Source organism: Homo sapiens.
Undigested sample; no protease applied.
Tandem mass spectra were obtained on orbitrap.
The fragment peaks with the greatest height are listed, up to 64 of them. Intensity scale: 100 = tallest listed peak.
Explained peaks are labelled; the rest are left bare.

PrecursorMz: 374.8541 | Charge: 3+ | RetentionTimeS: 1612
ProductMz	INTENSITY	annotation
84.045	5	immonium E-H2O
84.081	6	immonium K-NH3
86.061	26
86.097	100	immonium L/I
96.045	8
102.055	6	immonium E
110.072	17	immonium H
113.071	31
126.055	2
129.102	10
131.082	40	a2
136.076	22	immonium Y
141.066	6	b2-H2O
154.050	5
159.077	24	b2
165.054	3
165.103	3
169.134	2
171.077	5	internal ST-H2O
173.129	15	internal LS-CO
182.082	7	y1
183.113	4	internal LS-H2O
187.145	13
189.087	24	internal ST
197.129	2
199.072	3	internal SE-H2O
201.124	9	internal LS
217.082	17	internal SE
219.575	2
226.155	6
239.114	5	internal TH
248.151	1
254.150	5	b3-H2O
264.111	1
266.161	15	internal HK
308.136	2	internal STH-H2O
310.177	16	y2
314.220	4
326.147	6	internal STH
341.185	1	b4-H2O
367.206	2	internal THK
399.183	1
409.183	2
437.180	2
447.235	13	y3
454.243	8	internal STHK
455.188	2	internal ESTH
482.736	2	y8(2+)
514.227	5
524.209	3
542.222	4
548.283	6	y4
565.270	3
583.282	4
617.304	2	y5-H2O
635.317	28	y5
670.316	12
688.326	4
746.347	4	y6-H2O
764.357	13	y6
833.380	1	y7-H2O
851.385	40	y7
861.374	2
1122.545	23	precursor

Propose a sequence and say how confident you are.
* GTLSESTHKY (confidence 0.99)

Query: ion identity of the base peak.
At m/z 86.097 the ion is immonium L/I, which denotes the immonium ion of leucine or isoleucine.

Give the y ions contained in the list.
y1, y2, y3, y4, y5, y6, y7 and y8.